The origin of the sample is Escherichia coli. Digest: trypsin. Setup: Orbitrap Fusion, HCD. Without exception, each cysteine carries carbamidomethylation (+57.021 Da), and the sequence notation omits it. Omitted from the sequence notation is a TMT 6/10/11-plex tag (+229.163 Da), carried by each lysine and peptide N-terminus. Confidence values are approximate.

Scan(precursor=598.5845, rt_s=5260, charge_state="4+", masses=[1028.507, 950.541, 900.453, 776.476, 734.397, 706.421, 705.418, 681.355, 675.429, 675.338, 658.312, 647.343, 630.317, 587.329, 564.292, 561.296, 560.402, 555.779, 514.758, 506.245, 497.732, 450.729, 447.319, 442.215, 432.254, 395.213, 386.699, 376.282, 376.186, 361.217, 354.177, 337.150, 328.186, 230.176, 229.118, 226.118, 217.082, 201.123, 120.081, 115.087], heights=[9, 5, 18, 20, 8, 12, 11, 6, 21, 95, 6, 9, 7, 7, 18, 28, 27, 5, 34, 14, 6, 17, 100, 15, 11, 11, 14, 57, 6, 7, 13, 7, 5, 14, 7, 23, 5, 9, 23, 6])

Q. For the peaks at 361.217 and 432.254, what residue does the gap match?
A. A residue mass of 71.037, that of alanine (A), matches the observed gap of 71.037.

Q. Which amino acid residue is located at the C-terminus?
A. K, that is, lysine.

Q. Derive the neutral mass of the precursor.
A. Computed: 2390.309 Da. Method: (m/z − 1.00728) × 4.

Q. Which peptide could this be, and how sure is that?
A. MAENPQQVLDFLTDLAK
Reliability: very high
Next best: n/a

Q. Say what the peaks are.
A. y1 = 376.282, y2 = 447.319, y3 = 560.402, y4 = 675.429, y5 = 776.476, b1 = 361.217, b2 = 432.254, b3 = 561.296, b4 = 675.338, b6 = 900.453, b7 = 1028.507, b4-NH3 = 658.312, a4 = 647.343, immonium F = 120.081

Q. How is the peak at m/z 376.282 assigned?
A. m/z 376.282 is assigned as y1, that is, the last residue (K), charge 1+.

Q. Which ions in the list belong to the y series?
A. y1, y2, y3, y4 and y5.

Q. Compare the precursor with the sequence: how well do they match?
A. We calculate m/z 598.5803, so the error is +7.0 ppm.

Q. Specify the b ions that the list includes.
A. b1, b2, b3, b4, b6 and b7.